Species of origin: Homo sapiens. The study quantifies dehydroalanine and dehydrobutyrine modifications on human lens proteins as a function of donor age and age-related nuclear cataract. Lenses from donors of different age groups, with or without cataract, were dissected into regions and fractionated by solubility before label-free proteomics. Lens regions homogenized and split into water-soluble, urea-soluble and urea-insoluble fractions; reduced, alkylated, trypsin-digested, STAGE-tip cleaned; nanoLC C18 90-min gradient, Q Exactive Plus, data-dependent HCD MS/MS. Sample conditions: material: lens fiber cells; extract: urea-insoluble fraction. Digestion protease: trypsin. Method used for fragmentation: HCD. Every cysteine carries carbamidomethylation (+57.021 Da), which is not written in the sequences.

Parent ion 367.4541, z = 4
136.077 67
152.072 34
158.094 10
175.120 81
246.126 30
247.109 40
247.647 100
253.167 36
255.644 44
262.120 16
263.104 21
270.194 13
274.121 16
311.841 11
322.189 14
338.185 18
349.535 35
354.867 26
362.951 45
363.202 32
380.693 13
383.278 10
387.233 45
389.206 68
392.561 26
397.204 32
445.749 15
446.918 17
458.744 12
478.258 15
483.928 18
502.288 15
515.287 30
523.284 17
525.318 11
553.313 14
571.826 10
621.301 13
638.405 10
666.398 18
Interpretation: QYLLRP[+15.9949]GEYRR
Probability correct: 0.60
Runners-up: something else (confidence 0.40)
Precursor neutral mass: 1465.787 Da
Labelled peaks: 175.12 y1+, 247.65 y3++, 397.20 y6++, 354.87 y8+++, 392.56 y9+++, 446.92 y10+++, 158.09 y1-NH3+, 523.28 y8-NH3++, 274.12 b2-H2O+, 478.26 b8-H2O++, 362.95 precursor-H2O++++, 270.19 int(LR), 383.28 int(LLR), 136.08 Y immonium, 363.20 precursor-H2O++++ M+1